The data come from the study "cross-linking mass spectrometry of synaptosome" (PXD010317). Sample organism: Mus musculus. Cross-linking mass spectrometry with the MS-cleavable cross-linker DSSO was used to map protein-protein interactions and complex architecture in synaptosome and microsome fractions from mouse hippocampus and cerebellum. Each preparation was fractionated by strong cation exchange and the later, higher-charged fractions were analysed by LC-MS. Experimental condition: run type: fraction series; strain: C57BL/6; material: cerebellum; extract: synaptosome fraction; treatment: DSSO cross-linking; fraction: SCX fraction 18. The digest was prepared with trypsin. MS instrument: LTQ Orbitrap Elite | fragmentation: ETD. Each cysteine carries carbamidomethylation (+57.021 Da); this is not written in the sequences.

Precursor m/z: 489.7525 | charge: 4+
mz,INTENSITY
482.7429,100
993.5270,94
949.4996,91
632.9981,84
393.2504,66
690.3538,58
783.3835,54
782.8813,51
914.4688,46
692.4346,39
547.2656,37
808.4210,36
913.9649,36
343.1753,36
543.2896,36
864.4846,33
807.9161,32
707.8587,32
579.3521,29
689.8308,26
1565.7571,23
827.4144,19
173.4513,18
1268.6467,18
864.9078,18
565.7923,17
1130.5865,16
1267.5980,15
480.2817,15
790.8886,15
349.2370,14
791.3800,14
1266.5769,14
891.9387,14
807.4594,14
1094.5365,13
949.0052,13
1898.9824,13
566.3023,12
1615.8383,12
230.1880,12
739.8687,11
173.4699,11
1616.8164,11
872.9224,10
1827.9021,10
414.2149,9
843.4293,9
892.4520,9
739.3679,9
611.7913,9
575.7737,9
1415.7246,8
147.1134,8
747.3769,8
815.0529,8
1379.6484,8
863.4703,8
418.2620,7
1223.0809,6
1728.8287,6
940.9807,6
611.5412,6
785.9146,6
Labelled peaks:
y1 147.1134
c2 230.1880
z3 343.1753
c3 393.2504
z7²⁺ 414.2149
c4 480.2817
z8²⁺ 482.7429
z5 543.2896
z9²⁺ 547.2656
c10²⁺ 565.7923
z10²⁺ 575.7737
c5 579.3521
z12²⁺ 689.8308
z6 690.3538
c6 692.4346
c12²⁺ 707.8587
z13²⁺ 739.3679
z13²⁺+i 739.8687
z14²⁺ 782.8813
z14²⁺+i 783.3835
c7 807.4594
c14²⁺ 807.9161
c14²⁺+i 808.4210
z7 827.4144
c8 864.4846
c16²⁺ 913.9649
c16²⁺+i 914.4688
c9 993.5270
c10 1130.5865
z11+H 1266.5769
z14+H 1565.7571
z15+H 1728.8287
z16+H 1827.9021
Best match: LVYSVLDGEHHFTVDPK
P(correct): 99%
Alternatives: none close
PTMs: none
Calculated monoisotopic mass: 1954.9789 Da
Mass error: +1.0 ppm
Intensity explained: 68%
Bonds covered: 13 of 16
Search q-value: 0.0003
Protein match: Cadherin-22 (Cdh22, Q9WTP5)
Position in protein: 203-219
Organism: Mus musculus
Precursor neutral mass: 1954.981 Da
Residues the ladder does not order: L1-V2, T13-V14, D15-P16